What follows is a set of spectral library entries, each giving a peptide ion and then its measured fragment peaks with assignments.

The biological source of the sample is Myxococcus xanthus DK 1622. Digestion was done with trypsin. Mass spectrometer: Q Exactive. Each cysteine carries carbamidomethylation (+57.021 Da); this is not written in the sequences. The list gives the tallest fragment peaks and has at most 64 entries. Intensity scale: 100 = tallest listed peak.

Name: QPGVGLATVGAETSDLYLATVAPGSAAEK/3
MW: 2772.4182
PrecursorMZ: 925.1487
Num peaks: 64
201.124 7 TV internal
215.139 3
249.160 8 LY-28 internal
258.146 7 y2-18
263.141 7
268.166 8 VAP internal
277.155 8 LY internal
286.104 8 TSD-18 internal
304.114 8 TSD internal
313.151 3 APGS internal
334.177 3
347.192 3 y3
352.189 14
365.180 5 b4-17
384.188 6 PGSAA internal
422.203 15 b5-17
476.265 4
513.231 9 PGSAAE internal
535.290 12 b6-17
540.789 7
552.317 6 b6
561.216 13
562.288 6 y6
582.305 6
591.311 18
606.325 10 b7-17
616.818 4
623.346 6 b7
625.823 9
641.327 7 y7-18
659.336 100 y7
674.318 7
683.336 11
692.342 9
712.363 6 y8-18
724.404 8 b8
730.373 84 y8
748.886 17
788.431 11
805.456 13 b9-18
823.469 23 b9
829.439 23 y9
830.428 14
830.912 6
930.490 29 y10
951.530 14 b11
952.518 3
953.491 3
964.483 3
983.518 6 y11-18
985.486 6
1001.526 34 y11
1038.511 6
1053.605 6
1070.031 6
1080.560 12 b12
1114.617 13 y12
1168.618 3
1277.659 9 y13
1341.698 6
1365.681 10 b15-18
1383.673 21 b15
1478.748 6 b16-18
1496.761 13 b16
Estimated probability: 0.99

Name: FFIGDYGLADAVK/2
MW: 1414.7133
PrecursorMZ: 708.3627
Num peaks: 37
104.053 2
110.072 10
120.081 100 immonium F
129.102 9 y1-18
130.087 3 y1-17
136.076 11 immonium Y
147.113 12 y1
149.132 2
152.070 3
171.112 3 IG internal
175.119 9
195.137 3
197.129 3
215.140 3
229.154 3 y2-17
233.165 4
246.181 3 y2
266.176 2
267.149 64 a2
284.186 29
286.140 8 IGD internal
295.144 33 b2
317.215 3 y3
426.259 2
456.293 3
503.281 5 y5
595.230 3
673.377 4 y7
779.334 4
836.449 4 y8
892.418 4
951.468 7 y9
1008.504 26 y10
1121.590 16 y11
1130.607 4
1131.621 9
1133.577 11
Estimated probability: 0.99

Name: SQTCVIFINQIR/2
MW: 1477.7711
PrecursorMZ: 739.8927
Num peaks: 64
105.066 34
110.072 11
119.082 9
120.081 15 immonium F
129.102 14
136.076 12
159.092 5
169.133 5
175.119 37 y1
181.061 15
183.149 6
197.129 7
199.072 13 b2-17
211.144 10
212.103 5
215.139 4
216.098 74 b2
232.112 7 CV-28 internal
238.083 5
252.134 4
260.106 9 CV internal
262.086 23 TC internal
270.145 18
282.108 5
288.204 8 y2
299.135 14 b3-18
300.117 5 b3-17
310.212 5
316.162 7
317.146 20 b3
343.143 4 TCV-18 internal
361.153 19 TCV internal
368.156 9
386.168 6
416.262 6 y3
439.258 8
450.198 4
459.166 7 b4-18
467.224 7
477.174 7 b4
485.236 6
513.279 5 y4-17
530.305 35 y4
538.325 6
548.247 4 a5
558.233 6 b5-18
576.244 8 b5
593.313 6
643.389 38 y5
698.358 4
731.369 4
773.432 6 y6-17
779.382 5
790.457 98 y6
827.394 5
903.541 100 y7
940.484 8
1002.610 44 y8
1039.549 6
1162.639 44 y9
1166.567 8
1168.593 5
1263.689 47 y10
1265.650 5
Estimated probability: 0.99

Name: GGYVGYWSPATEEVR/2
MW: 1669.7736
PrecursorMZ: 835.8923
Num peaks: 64
120.081 4
129.103 5
136.076 100 immonium Y
159.092 12 immonium W
171.113 6
172.072 6
175.119 19 y1
187.144 5
215.139 9
233.092 5
235.144 8
247.108 4
250.119 4 a3
271.141 6
273.119 10
274.187 11 y2
275.140 6
278.114 48 b3
307.141 8
320.161 5 GYV internal
335.134 7
344.192 4
349.187 9 a4
372.187 8
377.182 7 b4
386.204 8 y3-17
389.182 6
396.154 8
401.208 4 y7^2+
406.209 10 a5
426.203 4
434.203 5 b5
438.200 4
440.251 8
458.311 22
465.754 4
468.244 4
470.206 7
485.273 7
495.221 7
498.199 4
521.084 22
552.247 5
556.311 4
569.274 9
575.264 4
724.365 5
739.451 9
741.383 4
758.368 6
801.410 48 y7
833.453 7
888.442 62 y8
930.504 86
1055.542 16
1056.531 9
1058.570 5
1074.521 60 y9
1115.586 26
1126.572 5
1186.624 32
1237.585 16 y10
1285.689 5
1294.607 55 y11
Estimated probability: 0.99